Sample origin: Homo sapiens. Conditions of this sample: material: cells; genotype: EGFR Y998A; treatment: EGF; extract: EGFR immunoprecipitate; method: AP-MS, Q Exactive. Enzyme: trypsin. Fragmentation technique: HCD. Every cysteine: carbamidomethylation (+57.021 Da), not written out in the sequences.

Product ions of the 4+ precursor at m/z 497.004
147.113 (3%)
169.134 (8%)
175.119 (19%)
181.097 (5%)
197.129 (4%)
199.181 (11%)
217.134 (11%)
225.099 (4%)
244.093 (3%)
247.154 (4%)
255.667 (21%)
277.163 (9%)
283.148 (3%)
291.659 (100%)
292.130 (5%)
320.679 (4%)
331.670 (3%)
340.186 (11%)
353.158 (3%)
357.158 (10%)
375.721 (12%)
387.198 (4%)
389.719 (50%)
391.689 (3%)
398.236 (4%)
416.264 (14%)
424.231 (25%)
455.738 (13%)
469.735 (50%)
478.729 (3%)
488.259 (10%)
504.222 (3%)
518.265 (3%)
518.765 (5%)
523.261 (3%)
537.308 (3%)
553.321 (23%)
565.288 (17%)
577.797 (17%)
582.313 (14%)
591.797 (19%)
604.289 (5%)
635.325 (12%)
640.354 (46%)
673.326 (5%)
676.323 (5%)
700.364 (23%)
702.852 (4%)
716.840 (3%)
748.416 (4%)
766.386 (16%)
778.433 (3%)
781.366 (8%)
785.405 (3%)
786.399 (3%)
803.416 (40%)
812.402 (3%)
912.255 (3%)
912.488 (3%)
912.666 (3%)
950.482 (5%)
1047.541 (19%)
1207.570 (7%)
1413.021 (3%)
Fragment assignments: 169.134 int(PV-CO) | 175.119 y1 | 197.129 int(PV) | 225.099 int(SH) | 277.163 y4++ | 283.148 b5-NH3++ | 291.659 b5++ | 320.679 y5++ | 331.670 b6-NH3++ | 340.186 b6++ | 353.158 int(SHQ) | 357.158 int(PVC) | 389.719 b7++ | 416.264 y3 | 469.735 b8++ | 518.265 b9++ | 553.321 y4 | 565.288 b5-NH3 | 582.313 b5 | 591.797 b10++ | 604.289 y9++ | 640.354 y5 | 673.326 b11++ | 716.840 b12++ | 778.433 b7 | 785.405 y6-H2O | 803.416 y6 | 950.482 y7 | 1047.541 y8 | 1207.570 y9
Hits:
- RRPGDPVCPFYSHQLR, probability 99%
Share of listed intensity explained: 66% | Protein: Son of sevenless homolog 2 (SOS2, Q07890) | Protein's organism: Homo sapiens | Residues whose order the peaks leave open: R1-D5, Q14-L15